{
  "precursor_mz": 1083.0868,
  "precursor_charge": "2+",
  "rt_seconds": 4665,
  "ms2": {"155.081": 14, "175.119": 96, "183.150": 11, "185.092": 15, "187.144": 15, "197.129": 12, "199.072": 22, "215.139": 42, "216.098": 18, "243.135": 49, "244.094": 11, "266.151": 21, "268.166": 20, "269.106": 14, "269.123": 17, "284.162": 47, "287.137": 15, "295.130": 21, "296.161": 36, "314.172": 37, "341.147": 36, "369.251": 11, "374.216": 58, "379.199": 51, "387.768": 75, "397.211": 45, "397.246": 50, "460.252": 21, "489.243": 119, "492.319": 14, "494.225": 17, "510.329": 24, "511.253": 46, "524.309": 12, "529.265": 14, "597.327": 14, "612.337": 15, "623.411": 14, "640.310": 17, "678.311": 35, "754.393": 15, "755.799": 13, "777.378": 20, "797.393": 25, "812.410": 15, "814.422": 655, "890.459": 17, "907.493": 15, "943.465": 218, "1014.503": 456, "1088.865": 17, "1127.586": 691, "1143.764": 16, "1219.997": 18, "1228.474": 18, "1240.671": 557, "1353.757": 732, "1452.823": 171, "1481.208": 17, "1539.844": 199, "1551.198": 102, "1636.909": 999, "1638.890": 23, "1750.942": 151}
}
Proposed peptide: ELATNPSVLILAEPAWGLDR, probability 0.99
Modified residues: none | Monoisotopic mass: 2164.1528 Da | Share of listed intensity explained: 86% | Backbone bonds with an ion: 14 of 19 | From protein: ABC transporter, ATP-binding protein (FUT82_03480, A0A0B7H0T4) | Observed mass: 2164.159 Da
Explained peaks: 175.12 -> y1, 185.09 -> internal PS, 215.14 -> a2, 216.10 -> internal TN, 243.14 -> b2, 266.15 -> internal PSV-H2O, 269.12 -> internal ATN-H2O, 284.16 -> internal PSV, 287.14 -> internal ATN, 296.16 -> b3-H2O, 314.17 -> b3, 397.21 -> b4-H2O, 397.25 -> internal PSVL, 460.25 -> y4, 510.33 -> internal PSVLI, 511.25 -> b5-H2O, 529.27 -> b5, 623.41 -> internal PSVLIL, 640.31 -> internal PAWGLD, 797.39 -> y7-NH3, 812.41 -> b8, 814.42 -> y7, 907.49 -> b9-H2O, 943.47 -> y8, 1014.50 -> y9, 1127.59 -> y10, 1240.67 -> y11, 1353.76 -> y12, 1452.82 -> y13, 1539.84 -> y14, 1636.91 -> y15, 1750.94 -> y16

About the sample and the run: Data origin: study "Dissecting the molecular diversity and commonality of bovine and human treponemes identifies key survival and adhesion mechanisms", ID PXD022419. The digest was prepared with trypsin. What were the spectra measured on? Q Exactive.